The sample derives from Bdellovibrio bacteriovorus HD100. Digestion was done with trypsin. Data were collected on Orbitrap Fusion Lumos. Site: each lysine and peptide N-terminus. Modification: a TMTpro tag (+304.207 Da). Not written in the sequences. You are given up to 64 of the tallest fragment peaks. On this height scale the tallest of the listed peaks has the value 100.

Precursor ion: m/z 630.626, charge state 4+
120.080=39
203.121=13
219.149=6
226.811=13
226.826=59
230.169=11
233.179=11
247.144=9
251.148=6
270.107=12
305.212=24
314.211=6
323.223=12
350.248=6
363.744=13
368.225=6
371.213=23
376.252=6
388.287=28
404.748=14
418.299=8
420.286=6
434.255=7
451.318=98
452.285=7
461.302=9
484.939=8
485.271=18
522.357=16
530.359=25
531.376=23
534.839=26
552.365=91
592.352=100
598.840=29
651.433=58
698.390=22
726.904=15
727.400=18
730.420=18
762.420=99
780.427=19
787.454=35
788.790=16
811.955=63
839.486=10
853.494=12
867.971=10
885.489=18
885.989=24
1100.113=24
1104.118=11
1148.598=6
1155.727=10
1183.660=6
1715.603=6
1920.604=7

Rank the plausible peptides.
* AM[Oxidation]IKDPDGAVFVVTK (firm)

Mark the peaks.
[(451.318, "y1"), (552.365, "y2"), (651.433, "y3"), (376.252, "b1"), (534.839, "b4 2+"), (592.352, "b5 2+"), (698.390, "b7 2+"), (726.904, "b8 2+"), (762.420, "b9 2+"), (811.955, "b10 2+"), (885.489, "b11 2+"), (219.149, "internal VF-CO"), (247.144, "internal VF"), (270.107, "internal PDG"), (120.080, "Imm-F"), (305.212, "tag ion"), (727.400, "b8 2+ iso1"), (885.989, "b11 2+ iso1")]